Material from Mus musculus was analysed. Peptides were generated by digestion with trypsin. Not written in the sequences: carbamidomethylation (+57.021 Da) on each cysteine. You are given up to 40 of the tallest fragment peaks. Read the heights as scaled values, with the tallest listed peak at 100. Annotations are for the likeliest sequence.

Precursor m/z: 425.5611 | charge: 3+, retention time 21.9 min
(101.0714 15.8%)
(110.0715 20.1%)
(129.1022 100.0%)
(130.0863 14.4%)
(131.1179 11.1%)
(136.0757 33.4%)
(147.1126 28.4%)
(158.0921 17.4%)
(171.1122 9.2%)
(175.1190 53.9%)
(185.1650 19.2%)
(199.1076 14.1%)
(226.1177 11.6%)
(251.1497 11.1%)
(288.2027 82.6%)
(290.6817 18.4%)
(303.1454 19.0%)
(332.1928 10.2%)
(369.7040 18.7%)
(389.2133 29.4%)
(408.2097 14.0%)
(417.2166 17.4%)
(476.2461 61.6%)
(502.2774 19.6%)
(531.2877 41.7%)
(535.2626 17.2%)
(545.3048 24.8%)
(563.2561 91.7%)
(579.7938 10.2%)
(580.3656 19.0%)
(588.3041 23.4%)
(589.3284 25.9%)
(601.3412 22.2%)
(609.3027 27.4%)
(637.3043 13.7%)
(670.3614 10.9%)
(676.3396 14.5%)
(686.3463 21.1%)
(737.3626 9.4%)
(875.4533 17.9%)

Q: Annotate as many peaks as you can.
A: 147.11 y1 +K; 332.19 y3 +GQ; 389.21 y4 +G; 476.25 y5 +S; 589.33 y6 +L; 875.45 y9 +GTQ; 502.28 y10(2+) +K; 588.30 y12(2+) +GD; 686.35 b7; 130.09 y1-NH3; 579.79 y12-NH3(2+); 129.10 a2; 101.07 Imm-Q

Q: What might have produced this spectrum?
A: VGDKGTQLSGGQK - 99%

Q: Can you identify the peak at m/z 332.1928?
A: The signal at m/z 332.1928 corresponds to y3, namely the last 3 residues (GQK), charge 1+.

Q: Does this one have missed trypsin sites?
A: Cleavage was missed after K4, for a total of 1.

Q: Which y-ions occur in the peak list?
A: y1, y3, y4, y5, y6, y9, y10 and y12.

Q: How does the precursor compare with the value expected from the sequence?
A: The m/z should be 425.5615 in theory, so the error is -0.9 ppm.